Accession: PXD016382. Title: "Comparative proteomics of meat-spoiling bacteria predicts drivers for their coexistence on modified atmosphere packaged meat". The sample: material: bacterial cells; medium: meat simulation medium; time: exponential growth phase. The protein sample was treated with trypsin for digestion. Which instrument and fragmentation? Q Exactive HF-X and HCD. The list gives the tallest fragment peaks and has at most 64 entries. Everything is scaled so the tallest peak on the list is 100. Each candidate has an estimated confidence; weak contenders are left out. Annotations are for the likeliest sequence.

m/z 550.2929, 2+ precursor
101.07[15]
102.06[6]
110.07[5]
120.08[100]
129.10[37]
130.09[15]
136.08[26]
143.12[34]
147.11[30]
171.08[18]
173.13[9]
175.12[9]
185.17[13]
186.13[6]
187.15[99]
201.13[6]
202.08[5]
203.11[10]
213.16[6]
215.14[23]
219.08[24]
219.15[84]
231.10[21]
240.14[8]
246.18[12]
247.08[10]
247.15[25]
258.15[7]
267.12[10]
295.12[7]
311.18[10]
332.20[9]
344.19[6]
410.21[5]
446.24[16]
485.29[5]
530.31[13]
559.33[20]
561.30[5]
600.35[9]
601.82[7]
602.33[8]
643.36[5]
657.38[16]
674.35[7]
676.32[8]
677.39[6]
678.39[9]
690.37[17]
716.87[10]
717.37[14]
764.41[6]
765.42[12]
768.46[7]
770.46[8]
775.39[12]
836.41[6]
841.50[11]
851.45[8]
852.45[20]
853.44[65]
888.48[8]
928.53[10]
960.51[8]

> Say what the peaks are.
y_1 +K = 147.11 | y_3 +GQ = 332.20 | y_4 +N = 446.24 | y_5 +I = 559.33 | y_6 +M = 690.37 | y_7 +Y = 853.44 | b_2 +FV = 247.15 | b_3 +Y = 410.21 | y_1-H2O = 129.10 | y_1-NH3 = 130.09 | y_2-NH3 = 258.15 | y_7-NH3 = 836.41 | a_2 = 219.15 | Q immonium = 101.07 | F immonium = 120.08 | Y immonium = 136.08

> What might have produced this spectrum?
1) FVYMINGQK, secure
Likely interfering peptide: TLTELEGKVDADEVK [z=3] - b_2 = 215.14 | y_2 = 246.18 | y_5 = 561.30 | y_6 = 676.32 | y_7 = 775.39 | y_9 = 960.51